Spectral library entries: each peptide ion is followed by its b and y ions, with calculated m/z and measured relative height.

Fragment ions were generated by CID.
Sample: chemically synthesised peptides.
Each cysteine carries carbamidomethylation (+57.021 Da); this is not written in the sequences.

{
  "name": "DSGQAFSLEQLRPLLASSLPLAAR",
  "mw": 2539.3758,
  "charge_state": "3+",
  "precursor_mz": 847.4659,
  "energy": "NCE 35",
  "x": [388.146, 459.183, 527.330, 604.872, 606.252, 640.414, 666.831, 682.922, 693.284, 715.357, 727.446, 739.464, 771.899, 803.494, 806.368, 814.478, 828.441, 863.960, 868.015, 885.515, 907.476, 924.557, 935.411, 950.992, 968.073, 998.599, 1007.534, 1041.607, 1063.469, 1077.126, 1111.683, 1112.602, 1141.155, 1148.121, 1169.666, 1176.553, 1208.736, 1332.654],
  "height": [50, 100, 450, 310, 140, 170, 509, 400, 40, 10, 210, 140, 50, 240, 90, 270, 240, 200, 460, 260, 150, 270, 50, 110, 999, 380, 280, 969, 60, 719, 10, 20, 30, 40, 30, 170, 519, 190],
  "annotation": ["b_4", "b_5", "y_5", "y_12++", "b_6", "y_6", "b_12++", "y_13++", "b_7", "b_13++", "y_7", "y_14++", "b_14++", "y_15++", "b_8", "y_8", "b_15++", "b_16++", "y_16++", "y_9", "b_17++", "y_17++", "b_9", "b_18++", "y_18++", "y_10", "b_19++", "y_19++", "b_10", "y_20++", "y_11", "b_21++", "y_21++", "b_22++", "y_22++", "b_11", "y_12", "b_12"]
}

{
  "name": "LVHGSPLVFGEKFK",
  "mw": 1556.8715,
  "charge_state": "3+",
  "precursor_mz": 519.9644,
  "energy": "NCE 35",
  "x": [213.160, 294.181, 296.166, 304.674, 350.219, 352.708, 378.208, 402.242, 422.276, 427.742, 475.777, 504.287, 532.811, 551.319, 576.327, 591.325, 604.837, 608.340, 673.367, 704.409, 706.390, 755.409, 803.477, 854.477],
  "height": [39, 39, 39, 20, 98, 39, 294, 78, 39, 98, 20, 20, 39, 39, 20, 78, 255, 294, 999, 274, 78, 411, 235, 59],
  "annotation": ["b_2", "y_2", "b_6++", "y_5++", "b_3", "b_7++", "y_6++", "b_8++", "y_3", "y_7++", "b_9++", "b_10++", "y_9++", "y_4", "y_10++", "b_6", "y_11++", "y_5", "y_12++", "b_7", "b_13++", "y_6", "b_8", "y_7"]
}

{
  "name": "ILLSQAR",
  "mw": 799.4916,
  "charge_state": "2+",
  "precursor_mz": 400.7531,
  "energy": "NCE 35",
  "x": [175.119, 227.175, 246.156, 287.669, 340.259, 344.211, 374.215, 427.292, 461.247, 555.350, 574.331, 687.415],
  "height": [20, 390, 30, 40, 70, 10, 30, 20, 200, 20, 999, 40],
  "annotation": ["y_1", "b_2", "y_2", "y_5++", "b_3", "y_6++", "y_3", "b_4", "y_4", "b_5", "y_5", "y_6"]
}

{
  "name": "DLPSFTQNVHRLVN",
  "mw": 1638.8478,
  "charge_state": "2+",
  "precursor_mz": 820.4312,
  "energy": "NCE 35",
  "x": [501.314, 614.333, 638.373, 648.328, 661.319, 704.870, 706.376, 737.442, 754.404, 762.918, 789.378, 851.485, 979.543, 1002.489, 1080.591, 1139.548, 1227.659, 1295.649, 1314.691, 1411.744],
  "height": [90, 20, 120, 150, 20, 519, 390, 40, 999, 180, 20, 50, 40, 40, 70, 90, 20, 40, 20, 20],
  "annotation": ["y_4", "y_10++", "y_5", "b_11++", "b_6", "b_12++", "y_12++", "y_6", "b_13++", "y_13++", "b_7", "y_7", "y_8", "b_9", "y_9", "b_10", "y_10", "b_11", "y_11", "y_12"]
}

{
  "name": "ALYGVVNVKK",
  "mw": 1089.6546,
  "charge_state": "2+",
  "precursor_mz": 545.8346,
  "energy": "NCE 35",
  "x": [185.128, 275.208, 348.192, 374.276, 405.213, 453.774, 488.319, 504.282, 510.316, 587.388, 603.350, 686.456, 717.393, 743.477, 816.461, 906.541, 944.556],
  "height": [60, 40, 30, 10, 50, 999, 70, 60, 120, 250, 20, 90, 10, 330, 70, 330, 20],
  "annotation": ["b_2", "y_2", "b_3", "y_3", "b_4", "y_8++", "y_4", "b_5", "y_9++", "y_5", "b_6", "y_6", "b_7", "y_7", "b_8", "y_8", "b_9"]
}

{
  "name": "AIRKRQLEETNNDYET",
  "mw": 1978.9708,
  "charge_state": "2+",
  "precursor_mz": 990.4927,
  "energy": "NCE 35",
  "x": [498.309, 562.830, 625.426, 670.376, 727.397, 784.911, 866.568, 930.964, 995.611, 1124.653],
  "height": [20, 20, 20, 10, 20, 999, 60, 280, 20, 20],
  "annotation": ["b_8++", "b_9++", "b_5", "b_11++", "b_12++", "b_13++", "b_7", "b_15++", "b_8", "b_9"]
}

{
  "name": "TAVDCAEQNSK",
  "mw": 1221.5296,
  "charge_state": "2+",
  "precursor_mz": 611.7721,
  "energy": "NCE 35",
  "x": [173.092, 234.145, 272.160, 348.188, 387.187, 418.682, 476.246, 525.730, 547.218, 561.248, 605.289, 618.255, 676.326, 747.298, 836.357, 875.356, 951.384, 989.399, 1050.452, 1076.431],
  "height": [20, 60, 140, 150, 130, 100, 260, 999, 70, 50, 150, 40, 300, 110, 390, 90, 909, 60, 340, 50],
  "annotation": ["b_2", "y_2", "b_3", "y_3", "b_4", "y_7++", "y_4", "y_9++", "b_5", "y_10++", "y_5", "b_6", "y_6", "b_7", "y_7", "b_8", "y_8", "b_9", "y_9", "b_10"]
}

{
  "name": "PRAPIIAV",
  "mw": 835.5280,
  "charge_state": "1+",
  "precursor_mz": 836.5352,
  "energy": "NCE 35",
  "x": [254.161, 302.207, 325.198, 422.251, 512.344, 535.335, 583.381, 648.419, 719.456, 739.482],
  "height": [300, 30, 300, 40, 210, 190, 140, 380, 999, 160],
  "annotation": ["b_2", "y_3", "b_3", "b_4", "y_5", "b_5", "y_6", "b_6", "b_7", "y_7"]
}

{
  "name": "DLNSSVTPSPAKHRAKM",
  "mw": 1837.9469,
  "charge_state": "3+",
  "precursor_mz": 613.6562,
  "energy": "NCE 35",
  "x": [229.118, 321.679, 343.161, 385.726, 430.193, 469.771, 505.292, 513.287, 517.225, 561.814, 599.309, 642.350, 661.872, 705.388, 717.341, 748.904, 770.445, 805.925, 845.455, 938.535],
  "height": [70, 10, 40, 20, 60, 30, 20, 60, 40, 240, 30, 40, 509, 340, 20, 659, 20, 999, 40, 20],
  "annotation": ["b_2", "y_5++", "b_3", "y_6++", "b_4", "y_8++", "y_4", "y_9++", "b_5", "y_10++", "b_12++", "y_5", "y_12++", "y_13++", "b_7", "y_14++", "y_6", "y_15++", "b_16++", "y_8"]
}

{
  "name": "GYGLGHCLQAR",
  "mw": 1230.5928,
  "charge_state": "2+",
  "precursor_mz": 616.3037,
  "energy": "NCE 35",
  "x": [221.092, 246.156, 278.114, 374.215, 391.198, 392.698, 421.208, 448.219, 477.751, 487.299, 506.261, 585.278, 587.793, 647.329, 745.309, 784.388, 841.410, 858.393, 954.494, 986.451, 1011.515, 1057.488],
  "height": [60, 60, 210, 110, 30, 270, 300, 20, 220, 230, 959, 230, 120, 729, 110, 460, 999, 90, 50, 80, 120, 80],
  "annotation": ["b_2", "y_2", "b_3", "y_3", "b_4", "y_6++", "y_7++", "b_5", "y_8++", "y_4", "y_9++", "b_6", "y_10++", "y_5", "b_7", "y_6", "y_7", "b_8", "y_8", "b_9", "y_9", "b_10"]
}

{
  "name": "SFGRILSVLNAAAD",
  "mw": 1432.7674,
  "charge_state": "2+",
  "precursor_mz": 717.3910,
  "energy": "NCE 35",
  "x": [205.082, 276.119, 347.156, 448.230, 461.199, 487.295, 544.317, 561.314, 571.830, 574.283, 579.835, 600.341, 615.354, 650.872, 673.352, 674.398, 760.384, 761.430, 860.499, 873.468, 973.583, 986.552, 1087.626, 1142.653, 1158.663, 1199.674, 1229.700],
  "height": [10, 80, 60, 50, 150, 20, 90, 120, 90, 559, 320, 50, 949, 959, 120, 659, 330, 280, 999, 70, 589, 30, 240, 10, 340, 30, 110],
  "annotation": ["y_2", "y_3", "y_4", "b_4", "y_5", "b_9++", "b_10++", "b_5", "y_11++", "y_6", "b_11++", "y_12++", "b_12++", "b_13++", "y_7", "b_6", "y_8", "b_7", "b_8", "y_9", "b_9", "y_10", "b_10", "y_11", "b_11", "y_12", "b_12"]
}